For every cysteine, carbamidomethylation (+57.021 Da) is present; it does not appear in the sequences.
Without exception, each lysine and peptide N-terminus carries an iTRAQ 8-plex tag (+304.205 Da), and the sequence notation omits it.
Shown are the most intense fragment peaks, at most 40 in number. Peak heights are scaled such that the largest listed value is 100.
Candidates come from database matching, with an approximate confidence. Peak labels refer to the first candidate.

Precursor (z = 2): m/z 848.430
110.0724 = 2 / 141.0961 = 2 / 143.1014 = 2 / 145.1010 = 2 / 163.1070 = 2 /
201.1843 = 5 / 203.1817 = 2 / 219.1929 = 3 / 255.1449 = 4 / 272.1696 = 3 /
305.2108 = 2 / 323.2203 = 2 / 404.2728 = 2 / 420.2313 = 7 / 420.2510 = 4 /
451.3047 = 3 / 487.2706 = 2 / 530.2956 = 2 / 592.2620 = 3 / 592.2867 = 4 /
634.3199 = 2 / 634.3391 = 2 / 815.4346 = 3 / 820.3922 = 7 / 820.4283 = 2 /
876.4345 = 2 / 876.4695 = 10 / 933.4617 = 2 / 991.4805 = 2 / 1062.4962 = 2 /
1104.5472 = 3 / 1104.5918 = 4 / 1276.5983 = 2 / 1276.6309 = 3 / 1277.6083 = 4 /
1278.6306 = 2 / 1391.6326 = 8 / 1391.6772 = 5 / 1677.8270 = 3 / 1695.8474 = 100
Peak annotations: 272.1696 -> y2 +PR | 487.2706 -> y4 +SQ | 634.3391 -> y5 +F | 876.4695 -> y7 +LE | 991.4805 -> y8 +D | 1104.5472 -> y9 +L | 1276.6309 -> y11 +GD | 420.2313 -> b1 +D | 592.2867 -> b3 +GD | 820.3922 -> b5 +LD | 255.1449 -> y2-NH3 | 1278.6306 -> b9-H2O | 1695.8474 -> parent | 305.2108 -> intact tag
Possible peptides:
* DGDLDLEFSQPR: 0.99
Molecular formula: C66[13C]7H114N19[15N]O26
Theoretical neutral mass: 1694.8418 Da
Bonds covered: 7 of 11
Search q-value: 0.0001
Measured neutral mass: 1694.845 Da
Order not fixed by the main ion series: G2-D3, L6-E7, S9-Q10, P11-R12

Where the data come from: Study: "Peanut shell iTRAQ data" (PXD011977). Source organism: Arachis hypogaea. Conditions of this sample: run type: fraction series; material: shell; extract: high-pH reversed-phase peptide fraction; itraq channels: mixed treatment conditions. enzyme=trypsin. Instrument of acquisition: TripleTOF 5600.